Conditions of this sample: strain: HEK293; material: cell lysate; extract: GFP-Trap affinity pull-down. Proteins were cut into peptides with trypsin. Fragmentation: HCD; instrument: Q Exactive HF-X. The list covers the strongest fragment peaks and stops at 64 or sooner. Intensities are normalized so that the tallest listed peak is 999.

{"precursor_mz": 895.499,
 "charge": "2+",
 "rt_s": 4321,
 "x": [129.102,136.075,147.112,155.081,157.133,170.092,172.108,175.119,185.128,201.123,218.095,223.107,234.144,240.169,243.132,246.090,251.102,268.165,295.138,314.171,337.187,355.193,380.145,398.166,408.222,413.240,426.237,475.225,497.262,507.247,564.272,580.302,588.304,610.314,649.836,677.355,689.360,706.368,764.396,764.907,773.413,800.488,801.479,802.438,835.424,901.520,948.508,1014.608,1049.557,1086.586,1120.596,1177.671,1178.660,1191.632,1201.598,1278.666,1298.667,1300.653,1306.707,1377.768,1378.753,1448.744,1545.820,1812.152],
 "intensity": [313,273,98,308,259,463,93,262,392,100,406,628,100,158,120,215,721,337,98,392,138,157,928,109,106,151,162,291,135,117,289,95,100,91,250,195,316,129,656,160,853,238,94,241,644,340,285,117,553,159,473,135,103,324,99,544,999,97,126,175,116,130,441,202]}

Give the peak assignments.
y1 +K = 147.11, y2 +S = 234.14, y7 = 800.49, y8 +T = 901.52, y9 +L = 1014.61, y10 +Y = 1177.67, y11 +E = 1306.71, y12 +A = 1377.77, b2 +AL = 185.13, b3 +E = 314.17, b4 +V = 413.24, y1-H2O = 129.10, a2 = 157.13, imm. Y = 136.08

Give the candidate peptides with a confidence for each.
ALEVAEYLTPVLKESK, probability 0.99

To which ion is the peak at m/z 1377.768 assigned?
The ion y12 accounts for m/z 1377.768: the last 12 residues (AEYLTPVLKESK), charge 1+.

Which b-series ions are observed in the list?
b2, b3 and b4.

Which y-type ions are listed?
y1, y2, y7, y8, y9, y10, y11 and y12.

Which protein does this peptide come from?
Ubiquitin-like-conjugating enzyme ATG3 (ATG3, Q9NT62), residues 12 to 27.